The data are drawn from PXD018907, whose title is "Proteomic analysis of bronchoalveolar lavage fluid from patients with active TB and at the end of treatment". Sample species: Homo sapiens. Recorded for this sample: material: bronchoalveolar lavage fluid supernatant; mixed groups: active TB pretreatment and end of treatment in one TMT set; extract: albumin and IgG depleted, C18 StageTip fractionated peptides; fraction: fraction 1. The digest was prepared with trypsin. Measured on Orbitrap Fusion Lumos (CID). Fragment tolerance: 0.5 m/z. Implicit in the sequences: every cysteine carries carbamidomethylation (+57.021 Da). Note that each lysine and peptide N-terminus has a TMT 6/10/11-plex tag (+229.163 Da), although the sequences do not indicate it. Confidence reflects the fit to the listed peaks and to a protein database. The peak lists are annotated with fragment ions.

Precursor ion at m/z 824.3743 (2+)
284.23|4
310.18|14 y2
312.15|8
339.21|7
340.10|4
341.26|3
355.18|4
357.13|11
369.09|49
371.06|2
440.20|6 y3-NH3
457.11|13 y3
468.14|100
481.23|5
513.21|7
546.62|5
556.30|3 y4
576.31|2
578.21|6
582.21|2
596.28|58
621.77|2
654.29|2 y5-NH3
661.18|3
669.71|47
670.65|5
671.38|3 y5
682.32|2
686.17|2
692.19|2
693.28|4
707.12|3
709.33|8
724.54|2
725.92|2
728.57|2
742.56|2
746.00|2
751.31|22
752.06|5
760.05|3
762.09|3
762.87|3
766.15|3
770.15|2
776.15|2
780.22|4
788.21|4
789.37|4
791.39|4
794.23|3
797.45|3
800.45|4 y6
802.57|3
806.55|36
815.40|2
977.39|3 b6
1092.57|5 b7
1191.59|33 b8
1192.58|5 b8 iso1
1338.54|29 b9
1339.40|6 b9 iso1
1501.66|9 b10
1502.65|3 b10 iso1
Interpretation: DM(+15.99)ENLEDVFYQ (99%)
Mods: oxidation on M2; Calculated mass: 1646.7337 Da; Cleavages seen: 6 of 10; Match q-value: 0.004; Source protein: Complement factor B (CFB, P00751); Location: 457-467; Taxon: Homo sapiens; Termini: one end was not made by the enzyme; Order not fixed by the main ion series: D1-L5